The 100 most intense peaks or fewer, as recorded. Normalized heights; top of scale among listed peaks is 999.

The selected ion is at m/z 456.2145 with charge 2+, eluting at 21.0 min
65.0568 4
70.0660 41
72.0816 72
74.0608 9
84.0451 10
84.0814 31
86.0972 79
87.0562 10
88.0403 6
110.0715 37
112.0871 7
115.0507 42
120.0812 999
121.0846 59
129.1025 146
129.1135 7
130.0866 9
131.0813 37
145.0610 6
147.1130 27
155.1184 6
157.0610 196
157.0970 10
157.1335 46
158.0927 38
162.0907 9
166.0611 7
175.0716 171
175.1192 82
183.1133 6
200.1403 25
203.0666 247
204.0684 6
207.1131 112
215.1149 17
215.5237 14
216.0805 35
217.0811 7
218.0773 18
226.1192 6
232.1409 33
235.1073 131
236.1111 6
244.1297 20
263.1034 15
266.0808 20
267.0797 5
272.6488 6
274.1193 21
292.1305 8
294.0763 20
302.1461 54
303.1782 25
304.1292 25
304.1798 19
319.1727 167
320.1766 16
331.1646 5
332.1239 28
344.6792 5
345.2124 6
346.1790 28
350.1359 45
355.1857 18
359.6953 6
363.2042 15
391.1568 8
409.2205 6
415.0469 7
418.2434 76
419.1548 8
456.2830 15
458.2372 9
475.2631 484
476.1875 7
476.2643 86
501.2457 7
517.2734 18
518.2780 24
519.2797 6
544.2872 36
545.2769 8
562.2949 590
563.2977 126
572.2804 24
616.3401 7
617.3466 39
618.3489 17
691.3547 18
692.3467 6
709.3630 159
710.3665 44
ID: SDFSGVSGR
Probability correct: 99%
Modifications: none; Chemical formula: C37H58N12O15; Matched intensity: 80%; Cleavages seen: 7 of 8; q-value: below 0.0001; Source protein: Pentapeptide repeat-containing protein (FRAAL2569, Q0RMN1); Species: Frankia alni; Observed mass: 910.414 Da; Residues the ladder does not order: S1-D2
Annotated peaks: 72.0816 [immonium V] | 88.0403 [immonium D] | 112.0871 [immonium R-NH3] | 120.0812 [immonium F] | 121.0846 [immonium F 13C] | 129.1025 [internal-GV-CO] | 129.1135 [immonium R] | 145.0610 [internal-SG] | 157.0970 [internal-GV] | 158.0927 [y1-NH3] | 175.0716 [a2] | 175.1192 [y1] | 203.0666 [b2] | 204.0684 [b2 13C] | 207.1131 [internal-FS-CO] | 215.1149 [y2-NH3] | 226.1192 [internal-SGV-H2O] | 232.1409 [y2] | 235.1073 [internal-FS] | 236.1111 [internal-FS 13C] | 244.1297 [internal-SGV] | 263.1034 [internal-DF] | 272.6488 [y6-H2O++] | 274.1193 [internal-FSG-H2O] | 292.1305 [internal-FSG] | 302.1461 [y3-NH3] | 319.1727 [y3] | 320.1766 [y3 13C] | 331.1646 [internal-SGVS] | 332.1239 [b3-H2O] | 346.1790 [y7-H2O++] | 350.1359 [b3] | 355.1857 [y7++] | 418.2434 [y4] | 419.1548 [b4-H2O] | 458.2372 [y5-NH3] | 475.2631 [y5] | 476.2643 [y5 13C] | 544.2872 [y6-H2O] | 562.2949 [y6] | 563.2977 [y6 13C] | 691.3547 [y7-H2O] | 709.3630 [y7] | 710.3665 [y7 13C]

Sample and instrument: This one is from Frankia alni ACN14a. Conditions of this sample: strain: ACN14a. Digestion protease: trypsin. Source instrument: Q Exactive.